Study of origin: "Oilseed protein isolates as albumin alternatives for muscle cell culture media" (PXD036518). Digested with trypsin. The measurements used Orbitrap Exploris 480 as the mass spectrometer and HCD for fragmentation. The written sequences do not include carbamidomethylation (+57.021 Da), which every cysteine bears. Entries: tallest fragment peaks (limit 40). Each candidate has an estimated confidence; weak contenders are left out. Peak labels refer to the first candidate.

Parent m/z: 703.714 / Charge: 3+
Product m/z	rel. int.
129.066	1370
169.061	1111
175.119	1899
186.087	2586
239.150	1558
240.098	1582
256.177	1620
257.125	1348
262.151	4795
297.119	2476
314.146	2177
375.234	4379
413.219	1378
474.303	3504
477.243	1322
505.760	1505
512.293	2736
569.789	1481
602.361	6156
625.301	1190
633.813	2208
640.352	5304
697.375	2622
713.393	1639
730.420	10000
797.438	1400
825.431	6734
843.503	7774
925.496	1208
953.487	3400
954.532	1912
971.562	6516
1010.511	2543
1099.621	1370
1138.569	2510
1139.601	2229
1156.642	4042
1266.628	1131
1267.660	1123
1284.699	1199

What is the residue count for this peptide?
A total of 18 residues.

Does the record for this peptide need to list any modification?
No, nothing to report.

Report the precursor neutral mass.
Computed: 2108.120 Da. Method: (m/z − 1.00728) × 3.

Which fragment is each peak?
175.119 = y1+ +R | 262.151 = y2+ +S | 375.234 = y3+ +I | 474.303 = y4+ +V | 602.361 = y5+ +Q | 730.420 = y6+ +Q | 843.503 = y7+ +L | 971.562 = y8+ +Q | 1099.621 = y9+ +Q | 1156.642 = y10+ +G | 1284.699 = y11+ +Q | 256.177 = b2+ +VR | 512.293 = b4+ +QQ | 640.352 = b5+ +Q | 697.375 = b6+ +G | 825.431 = b7+ +Q | 413.219 = b7++ | 953.487 = b8+ +Q | 1010.511 = b9+ +G | 505.760 = b9++ | 1138.569 = b10+ +Q | 569.789 = b10++ | 1266.628 = b11+ +Q | 633.813 = b11++ | 713.393 = y6-NH3+ | 954.532 = y8-NH3+ | 239.150 = b2-NH3+ | 625.301 = b11-NH3++ | 797.438 = a7+ | 925.496 = a8+ | 186.087 = internal QG | 257.125 = internal QQ | 314.146 = internal QQG

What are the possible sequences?
VRQQQGQQGQQLQQVISR (high, 99%)